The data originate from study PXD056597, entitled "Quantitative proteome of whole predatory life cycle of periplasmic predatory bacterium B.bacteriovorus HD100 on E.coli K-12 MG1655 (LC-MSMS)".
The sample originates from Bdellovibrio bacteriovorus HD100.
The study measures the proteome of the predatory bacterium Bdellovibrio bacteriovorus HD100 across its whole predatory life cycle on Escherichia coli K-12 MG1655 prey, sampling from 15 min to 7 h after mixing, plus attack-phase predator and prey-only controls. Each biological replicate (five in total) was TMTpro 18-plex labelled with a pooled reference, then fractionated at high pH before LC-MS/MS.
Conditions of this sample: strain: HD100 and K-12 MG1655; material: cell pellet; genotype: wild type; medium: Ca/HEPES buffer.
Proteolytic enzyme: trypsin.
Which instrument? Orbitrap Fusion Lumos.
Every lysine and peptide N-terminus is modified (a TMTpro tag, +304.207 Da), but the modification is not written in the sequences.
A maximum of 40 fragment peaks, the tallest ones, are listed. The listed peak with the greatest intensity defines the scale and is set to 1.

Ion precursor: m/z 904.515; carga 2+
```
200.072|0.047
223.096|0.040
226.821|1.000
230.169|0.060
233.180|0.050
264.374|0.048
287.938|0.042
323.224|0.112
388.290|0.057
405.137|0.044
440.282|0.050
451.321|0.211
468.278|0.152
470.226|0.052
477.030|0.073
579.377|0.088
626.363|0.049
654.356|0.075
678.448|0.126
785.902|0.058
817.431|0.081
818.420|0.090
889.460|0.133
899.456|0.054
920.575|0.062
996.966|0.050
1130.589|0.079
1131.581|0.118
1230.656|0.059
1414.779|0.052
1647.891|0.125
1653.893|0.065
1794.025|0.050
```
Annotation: y1 +K at 451.321 | y2 +Q at 579.377 | y3 +V at 678.448 | y5 +LE at 920.575 | b1 +Y at 468.278 | b2 +W at 654.356 | b6 at 1130.589 | a1 at 440.282 | a2 at 626.363
Plausible peptides: {"YWYALEVQK": 0.99}
Mods: only the fixed ones
Theoretical neutral mass: 1807.0166 Da
Explained intensity: 26%
Protein's organism: Bdellovibrio bacteriovorus